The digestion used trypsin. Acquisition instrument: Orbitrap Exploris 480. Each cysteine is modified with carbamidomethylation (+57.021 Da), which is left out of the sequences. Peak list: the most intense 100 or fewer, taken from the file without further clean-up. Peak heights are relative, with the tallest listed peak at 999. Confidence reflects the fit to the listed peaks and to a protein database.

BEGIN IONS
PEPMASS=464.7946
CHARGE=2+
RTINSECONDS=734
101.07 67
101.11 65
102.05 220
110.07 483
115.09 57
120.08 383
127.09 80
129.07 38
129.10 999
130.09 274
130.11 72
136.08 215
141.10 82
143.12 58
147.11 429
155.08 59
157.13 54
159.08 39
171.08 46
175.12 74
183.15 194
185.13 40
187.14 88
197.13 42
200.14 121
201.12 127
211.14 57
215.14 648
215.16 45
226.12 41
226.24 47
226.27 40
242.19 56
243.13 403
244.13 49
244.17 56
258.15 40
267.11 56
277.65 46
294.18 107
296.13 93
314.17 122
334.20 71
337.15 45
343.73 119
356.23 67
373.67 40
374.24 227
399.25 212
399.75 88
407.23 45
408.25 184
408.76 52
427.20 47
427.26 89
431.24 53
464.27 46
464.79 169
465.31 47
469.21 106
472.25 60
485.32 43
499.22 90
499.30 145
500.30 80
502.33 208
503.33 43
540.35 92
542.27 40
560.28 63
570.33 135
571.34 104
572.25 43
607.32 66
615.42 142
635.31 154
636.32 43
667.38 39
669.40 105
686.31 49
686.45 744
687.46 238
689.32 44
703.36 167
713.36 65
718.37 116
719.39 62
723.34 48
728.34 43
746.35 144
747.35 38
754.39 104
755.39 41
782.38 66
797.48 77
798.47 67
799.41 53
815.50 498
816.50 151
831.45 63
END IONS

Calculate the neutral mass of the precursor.
927.575 Da, which is the difference m/z − 1.00728 multiplied by 2.

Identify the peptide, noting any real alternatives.
IEALKNLK [0.99]

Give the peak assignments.
129.10 (y1-H2O), 686.45 (y6), 215.14 (a2), 815.50 (y7), 147.11 (y1), 243.13 (b2), 130.09 (y1-NH3), 687.46 (y6+i), 374.24 (y3), 102.05 (Imm-E), 399.25 (y7-H2O(2+)), 502.33 (y4), 408.25 (y7(2+)), 464.79 (precursor(2+)), 816.50 (y7+i), 615.42 (y5), 314.17 (b3), 343.73 (y6(2+)), 427.26 (internal ALKN), 399.75 (y7-H2O(2+)+i), 797.48 (y7-H2O), 130.11 (y1-H2O+i), 356.23 (y3-H2O), 798.47 (y7-NH3), 101.11 (Imm-K), 242.19 (y2-H2O), 408.76 (y7(2+)+i), 244.13 (b2+i)